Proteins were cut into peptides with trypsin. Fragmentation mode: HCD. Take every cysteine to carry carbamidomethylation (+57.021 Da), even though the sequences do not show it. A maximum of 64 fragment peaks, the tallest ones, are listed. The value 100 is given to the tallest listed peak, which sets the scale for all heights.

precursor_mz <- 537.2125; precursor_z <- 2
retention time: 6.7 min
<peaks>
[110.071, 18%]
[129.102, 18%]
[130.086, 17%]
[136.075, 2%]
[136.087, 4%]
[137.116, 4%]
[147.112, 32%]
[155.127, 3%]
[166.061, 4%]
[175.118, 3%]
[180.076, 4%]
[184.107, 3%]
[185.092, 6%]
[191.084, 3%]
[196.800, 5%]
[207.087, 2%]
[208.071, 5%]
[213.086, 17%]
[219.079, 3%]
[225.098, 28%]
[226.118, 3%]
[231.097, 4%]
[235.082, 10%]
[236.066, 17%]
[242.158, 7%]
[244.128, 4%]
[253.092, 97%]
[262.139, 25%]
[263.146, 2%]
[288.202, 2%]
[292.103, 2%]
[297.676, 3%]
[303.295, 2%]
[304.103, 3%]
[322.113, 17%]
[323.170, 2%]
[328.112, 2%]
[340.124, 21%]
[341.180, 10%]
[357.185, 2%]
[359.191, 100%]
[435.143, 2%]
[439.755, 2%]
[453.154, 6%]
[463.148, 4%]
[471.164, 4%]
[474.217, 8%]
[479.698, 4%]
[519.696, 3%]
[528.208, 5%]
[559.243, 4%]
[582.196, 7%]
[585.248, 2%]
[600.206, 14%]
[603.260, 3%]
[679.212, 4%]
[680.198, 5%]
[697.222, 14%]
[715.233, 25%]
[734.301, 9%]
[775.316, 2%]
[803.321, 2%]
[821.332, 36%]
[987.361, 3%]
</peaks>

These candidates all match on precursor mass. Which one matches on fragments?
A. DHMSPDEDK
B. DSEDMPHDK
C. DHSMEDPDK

C: DHSMEDPDK. How many b and y ions match? 7 for A, 3 for B and 13 for C.

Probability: 0.99
Identified fragments:
immonium H: 110.071
y1-18: 129.102
y1-17: 130.086
y1: 147.112
internal DP-28: 185.092
internal SM-28: 191.084
internal DP: 213.086
internal SM: 219.079
a2: 225.098
b2-18: 235.082
y2-18: 244.128
b2: 253.092
y2: 262.139
b3-18: 322.113
internal DPD: 328.112
b3: 340.124
y3-18: 341.180
y3: 359.191
b4-18: 453.154
internal SMED: 463.148
b4: 471.164
y4: 474.217
y8^2+: 479.698
parent-18^2+: 528.208
b5-18: 582.196
y5-18: 585.248
b5: 600.206
y5: 603.260
b6-18: 697.222
b6: 715.233
y6: 734.301
y7-18: 803.321
y7: 821.332